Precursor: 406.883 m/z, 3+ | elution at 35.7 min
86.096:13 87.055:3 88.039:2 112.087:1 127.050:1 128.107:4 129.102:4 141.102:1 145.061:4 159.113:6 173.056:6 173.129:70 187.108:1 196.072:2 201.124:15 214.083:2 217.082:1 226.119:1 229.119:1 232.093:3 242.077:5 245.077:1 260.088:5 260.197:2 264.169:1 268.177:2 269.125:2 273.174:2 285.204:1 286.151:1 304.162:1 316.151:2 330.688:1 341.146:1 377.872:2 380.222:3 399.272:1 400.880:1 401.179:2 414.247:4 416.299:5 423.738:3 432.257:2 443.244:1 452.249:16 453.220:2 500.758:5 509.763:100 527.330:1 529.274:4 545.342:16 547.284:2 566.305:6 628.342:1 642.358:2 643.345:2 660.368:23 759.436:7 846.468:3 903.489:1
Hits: {"SLDGSVDERKL": "99%"}
Mods: none
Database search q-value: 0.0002
Source protein: Speriolin-like protein (SPATC1L, Q9H0A9)
Order not fixed by the main ion series: K10-L11
Assigned peaks:
86.096 13 immonium L/I
87.055 3 ?
88.039 2 immonium D
112.087 1 immonium R-NH3
127.050 1 int(GS-H2O)
128.107 4 ?
129.102 4 ?
141.102 1 ?
145.061 4 int(GS)
159.113 6 int(SV-CO)
173.056 6 int(DG)
173.129 70 a2
187.108 1 int(SV)
196.072 2 ?
201.124 15 b2
214.083 2 ?
217.082 1 int(DE-CO)
226.119 1 ?
229.119 1 int(LD)
232.093 3 ?
242.077 5 int(DGS-H2O)
245.077 1 int(DE)
260.088 5 int(DGS)
260.197 2 y2
264.169 1 y4-H2O++
268.177 2 ?
269.125 2 ?
273.174 2 y4++
285.204 1 int(RK)
286.151 1 int(ER)
304.162 1 ?
316.151 2 b3
330.688 1 y5++
341.146 1 ?
377.872 2 y10+++
380.222 3 y6++
399.272 1 y3-NH3
400.880 1 precursor-H2O+++
401.179 2 int(DER)
414.247 4 int(ERK)
416.299 5 y3
423.738 3 y7++
432.257 2 ?
443.244 1 y8-H2O++
452.249 16 y8++
453.220 2 ?
500.758 5 y9-H2O++
509.763 100 y9++
527.330 1 y4-H2O
529.274 4 int(DERK)
545.342 16 y4
547.284 2 ?
566.305 6 y10++
628.342 1 ?
642.358 2 y5-H2O
643.345 2 y5-NH3
660.368 23 y5
759.436 7 y6
846.468 3 y7
903.489 1 y8

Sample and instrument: organism=Homo sapiens. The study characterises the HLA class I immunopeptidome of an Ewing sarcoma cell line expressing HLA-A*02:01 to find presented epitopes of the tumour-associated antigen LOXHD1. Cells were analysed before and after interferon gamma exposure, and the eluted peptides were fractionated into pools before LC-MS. Sample details: run type: fraction series; strain: SK-N-MC expressing HLA-A*02:01; material: cells; health: Ewing sarcoma; treatment: interferon gamma; dose: 100 IU/mL; time: 24 h; extract: HLA class I peptides (bb7.2 immunoprecipitation); fraction: 4. The peptides were measured without protease digestion. The measurements used Orbitrap Fusion as the mass spectrometer and HCD for fragmentation.